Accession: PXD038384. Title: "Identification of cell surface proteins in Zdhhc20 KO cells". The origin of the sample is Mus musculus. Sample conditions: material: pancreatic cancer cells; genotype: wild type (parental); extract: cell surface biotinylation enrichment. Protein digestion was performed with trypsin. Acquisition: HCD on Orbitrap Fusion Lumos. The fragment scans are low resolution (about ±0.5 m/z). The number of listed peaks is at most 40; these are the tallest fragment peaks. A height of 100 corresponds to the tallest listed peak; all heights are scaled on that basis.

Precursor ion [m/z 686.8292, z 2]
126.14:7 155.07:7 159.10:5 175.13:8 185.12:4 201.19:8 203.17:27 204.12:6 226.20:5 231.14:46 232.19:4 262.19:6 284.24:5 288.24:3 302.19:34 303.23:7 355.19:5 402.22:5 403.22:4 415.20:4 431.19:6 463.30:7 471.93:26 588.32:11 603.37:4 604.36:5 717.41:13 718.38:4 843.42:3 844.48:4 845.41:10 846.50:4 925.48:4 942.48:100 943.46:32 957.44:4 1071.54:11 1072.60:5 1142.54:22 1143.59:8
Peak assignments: 159.10 is imm W, 175.13 is y1, 203.17 is a2, 231.14 is b2, 284.24 is b3-H2O, 288.24 is y2, 302.19 is b3, 402.22 is y3, 431.19 is b4, 471.93 is y7++, 588.32 is y4, 717.41 is y5, 718.38 is y5 13C, 845.41 is y6, 846.50 is y6 13C, 925.48 is y7-NH3, 942.48 is y7, 943.46 is y7 13C, 1071.54 is y8, 1072.60 is y8 13C, 1142.54 is y9, 1143.59 is y9 13C
Leading candidate: TEAEPQEWNLR [firm]
Calculated monoisotopic mass: 1371.6419 Da
Error: +1.4 ppm
Source protein: T-cell immunoreceptor with Ig and ITIM domains (Tigit, P86176)
Protein positions: 187-197
Taxon: Mus musculus